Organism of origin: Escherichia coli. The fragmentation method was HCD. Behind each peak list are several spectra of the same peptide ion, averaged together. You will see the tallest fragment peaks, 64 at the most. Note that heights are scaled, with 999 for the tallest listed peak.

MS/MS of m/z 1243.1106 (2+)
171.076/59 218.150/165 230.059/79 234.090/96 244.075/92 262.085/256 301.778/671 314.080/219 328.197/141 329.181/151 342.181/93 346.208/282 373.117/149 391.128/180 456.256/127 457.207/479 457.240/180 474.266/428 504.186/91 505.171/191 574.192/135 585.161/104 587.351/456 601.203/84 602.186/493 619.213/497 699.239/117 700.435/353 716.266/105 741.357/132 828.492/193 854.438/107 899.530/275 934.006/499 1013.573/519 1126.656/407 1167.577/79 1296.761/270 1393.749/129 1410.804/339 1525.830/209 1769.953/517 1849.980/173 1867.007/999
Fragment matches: y2 +AK = 218.150, y3 +Q = 346.208, y4 +Q = 474.266, y5 +L = 587.351, y6 +L = 700.435, y7 +Q = 828.492, y8 +A = 899.530, y9 +N = 1013.573, y10 +L = 1126.656, y12 +GL = 1296.761, y13 +N = 1410.804, y14 +D = 1525.830, y16 +PF = 1769.953, y17 +P = 1867.007, y17(2+) = 934.006, b2 +C(cam)T = 262.085, b3 +E = 391.128, b4 +N = 505.171, b5 +N = 619.213, b6 +P = 716.266, y3-H2O = 328.197, y3-NH3 = 329.181, y4-H2O = 456.256, y4-NH3 = 457.240, y17-NH3 = 1849.980, b2-H2O = 244.075, b3-H2O = 373.117, b5-H2O = 601.203, b5-NH3 = 602.186, b6-NH3 = 699.239, a2 = 234.090, internal-PPF = 342.181, internal-PPFD = 457.207
Peptide call: C(cam)TENNPPFDNGLLNAQLLQQAK
ID confidence: confident, 99%
Elemental formula: C106H169N31O36S; Explained intensity: 84%; Cleavages seen: 17 of 21; Protein match: Glutamate synthase [NADPH] large chain (gltB, P09831); Position in protein: 1201-1222; Taxon: Escherichia coli